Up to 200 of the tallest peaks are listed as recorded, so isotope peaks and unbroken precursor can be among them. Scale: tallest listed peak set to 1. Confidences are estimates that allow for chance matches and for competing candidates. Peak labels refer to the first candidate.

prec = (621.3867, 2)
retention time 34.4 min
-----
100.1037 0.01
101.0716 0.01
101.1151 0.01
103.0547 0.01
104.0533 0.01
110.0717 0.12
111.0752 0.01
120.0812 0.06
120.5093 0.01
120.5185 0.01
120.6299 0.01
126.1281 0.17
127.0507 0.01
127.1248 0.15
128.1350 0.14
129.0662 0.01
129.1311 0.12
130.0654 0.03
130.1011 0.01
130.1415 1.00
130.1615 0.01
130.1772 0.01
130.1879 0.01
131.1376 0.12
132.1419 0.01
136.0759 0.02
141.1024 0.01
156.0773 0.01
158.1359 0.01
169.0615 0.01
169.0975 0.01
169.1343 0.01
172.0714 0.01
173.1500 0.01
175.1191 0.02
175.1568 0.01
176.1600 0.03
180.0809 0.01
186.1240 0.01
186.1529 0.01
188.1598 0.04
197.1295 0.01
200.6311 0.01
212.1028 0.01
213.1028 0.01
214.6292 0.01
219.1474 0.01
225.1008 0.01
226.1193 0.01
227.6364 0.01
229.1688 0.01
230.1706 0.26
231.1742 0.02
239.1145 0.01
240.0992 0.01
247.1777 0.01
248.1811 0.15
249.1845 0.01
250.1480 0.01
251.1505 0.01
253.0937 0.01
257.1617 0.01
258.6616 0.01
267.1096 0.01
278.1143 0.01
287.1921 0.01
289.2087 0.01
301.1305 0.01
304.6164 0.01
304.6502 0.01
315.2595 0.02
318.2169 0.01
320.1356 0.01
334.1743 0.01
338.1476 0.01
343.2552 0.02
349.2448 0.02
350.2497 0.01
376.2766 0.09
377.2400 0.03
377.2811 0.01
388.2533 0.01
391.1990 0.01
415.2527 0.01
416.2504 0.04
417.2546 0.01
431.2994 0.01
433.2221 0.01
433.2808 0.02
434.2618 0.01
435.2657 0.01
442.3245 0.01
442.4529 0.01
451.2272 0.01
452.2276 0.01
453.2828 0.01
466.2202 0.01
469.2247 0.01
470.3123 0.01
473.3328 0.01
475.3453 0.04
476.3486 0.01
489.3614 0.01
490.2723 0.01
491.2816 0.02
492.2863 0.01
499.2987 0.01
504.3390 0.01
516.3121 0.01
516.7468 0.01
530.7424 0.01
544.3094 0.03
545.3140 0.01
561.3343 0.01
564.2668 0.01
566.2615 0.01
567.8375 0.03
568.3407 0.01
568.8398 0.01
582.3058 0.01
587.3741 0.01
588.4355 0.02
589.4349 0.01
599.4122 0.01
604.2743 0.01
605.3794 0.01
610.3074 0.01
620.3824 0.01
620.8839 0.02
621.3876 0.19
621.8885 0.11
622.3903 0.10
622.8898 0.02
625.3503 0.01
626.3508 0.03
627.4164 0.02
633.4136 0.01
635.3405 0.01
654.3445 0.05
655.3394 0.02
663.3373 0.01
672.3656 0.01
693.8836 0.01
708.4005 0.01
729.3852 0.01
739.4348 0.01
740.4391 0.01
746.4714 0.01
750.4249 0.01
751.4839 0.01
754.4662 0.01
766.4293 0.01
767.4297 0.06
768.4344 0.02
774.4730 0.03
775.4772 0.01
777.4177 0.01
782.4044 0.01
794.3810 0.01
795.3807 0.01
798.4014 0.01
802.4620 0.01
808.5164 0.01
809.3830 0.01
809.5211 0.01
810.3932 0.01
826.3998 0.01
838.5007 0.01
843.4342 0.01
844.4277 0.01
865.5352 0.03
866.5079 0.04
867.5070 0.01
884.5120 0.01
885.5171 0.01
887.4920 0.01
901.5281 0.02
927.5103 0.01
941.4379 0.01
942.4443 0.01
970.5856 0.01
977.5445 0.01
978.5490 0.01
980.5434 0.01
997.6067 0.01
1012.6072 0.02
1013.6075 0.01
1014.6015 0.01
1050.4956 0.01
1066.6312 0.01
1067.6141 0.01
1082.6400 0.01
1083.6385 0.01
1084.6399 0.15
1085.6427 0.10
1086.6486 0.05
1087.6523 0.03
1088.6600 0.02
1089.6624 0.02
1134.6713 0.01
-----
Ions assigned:
| m/z | ion |
|---|---|
| 130.14 | reporter ion |
| 230.17 | cleaved tag |
| 621.39 | p(2+) |
| 126.13 | reporter ion |
| 127.12 | reporter ion |
| 128.14 | reporter ion |
| 129.13 | reporter ion |
| 131.14 | reporter ion |
| 621.89 | p(2+)+i |
| 622.39 | p(2+)+2i |
| 376.28 | y1 |
| 120.08 | immonium F |
| 767.43 | b5 |
| 654.34 | b4 |
| 416.25 | b2-H2O |
| 475.35 | y2 |
| 866.51 | b6 |
| 865.54 | y6 |
| 377.24 | b1 |
| 626.35 | a4 |
| 349.24 | a1 |
| 622.89 | p(2+)+3i |
| 491.28 | b3 |
| 768.43 | b5+i |
| 231.17 | cleaved tag+i |
| 588.44 | y3 |
| 136.08 | immonium Y |
| 867.51 | b6+i |
| 739.43 | a5 |
| 377.28 | y1+i |
| 434.26 | b2 |
| 751.48 | y4 |
| 808.52 | y5 |
| 476.35 | y2+i |
| 417.25 | b2-H2O+i |
| 334.17 | int GYL |
| 391.20 | int GGYL |
| 278.11 | int GGY |
| 838.50 | a6 |
| 740.44 | a5+i |
| 132.14 | reporter ion+i |
| 435.27 | b2+i |
| 809.52 | y5+i |
| 350.25 | a1+i |
| 492.29 | b3+i |
| 589.43 | y3+i |
Best candidate: [TMT6plex]-FGGYLVK[TMT6plex]
Estimated confidence: 99%
Modifications: a TMT 6/10/11-plex tag on the N-terminus and a TMT 6/10/11-plex tag on K7
Theoretical neutral mass: 1240.7585 Da
Precursor mass error: +0.2 ppm
Matched intensity: 64%
Backbone bonds with an ion: 6 of 6
Source protein: Troponin T, slow skeletal muscle (TNNT1, P13805)
Stretches of unproven order: none

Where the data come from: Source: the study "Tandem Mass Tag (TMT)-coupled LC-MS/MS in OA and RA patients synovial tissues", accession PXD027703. Origin (species): Homo sapiens. Quantitative proteomics comparing synovial tissue from rheumatoid arthritis and osteoarthritis patients undergoing joint replacement. Patient samples were pooled into three groups per disease, TMT-labelled, combined into one multiplex and fractionated by high pH reversed phase; each run is one fraction of the mixed sample. Peptides were generated by digestion with trypsin. Acquisition details: instrument Q Exactive, fragmentation HCD.